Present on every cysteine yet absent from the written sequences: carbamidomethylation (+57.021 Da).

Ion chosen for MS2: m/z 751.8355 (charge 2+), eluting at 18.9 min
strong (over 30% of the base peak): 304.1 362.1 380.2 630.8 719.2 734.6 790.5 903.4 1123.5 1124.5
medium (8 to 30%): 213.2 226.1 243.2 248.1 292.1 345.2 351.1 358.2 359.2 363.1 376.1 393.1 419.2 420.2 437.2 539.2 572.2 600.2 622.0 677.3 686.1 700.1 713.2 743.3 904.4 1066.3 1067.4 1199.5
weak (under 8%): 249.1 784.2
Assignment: NQHGYLAGQDDER 99%
Modifications: none; Molecular formula: C61H91N21O24; Calculated mass: 1501.6546 Da; Bond coverage: 7 of 12; Protein: Probable murein peptide carboxypeptidase (ykfA, O34851); Location: 56-68; Observed mass: 1501.656 Da; Residues whose order the peaks leave open: N1-Q2, G8-D11, E12-R13
Fragment annotation: 304.1 y2; 719.2 y6; 790.5 y7; 903.4 y8; 1123.5 y10; 630.8 y11^2; 243.2 b2; 380.2 b3; 437.2 b4; 600.2 b5; 713.2 b6; 784.2 b7; 1199.5 b11; 351.1 y6-H2O^2; 622.0 y11-H2O^2; 226.1 b2-NH3; 362.1 b3-H2O; 572.2 a5; 419.2 y3 or b4-H2O; 1066.3 y9 or b10-H2O; 904.4 y8 13C; 1124.5 y10 13C

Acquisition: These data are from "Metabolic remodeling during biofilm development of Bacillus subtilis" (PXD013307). In terms of species, the sample is from Bacillus subtilis subsp. subtilis NCIB 3610 = ATCC 6051 = DSM 10. Digestion protease: trypsin. These are HCD spectra. Expect fragment mass errors of up to 0.5 m/z.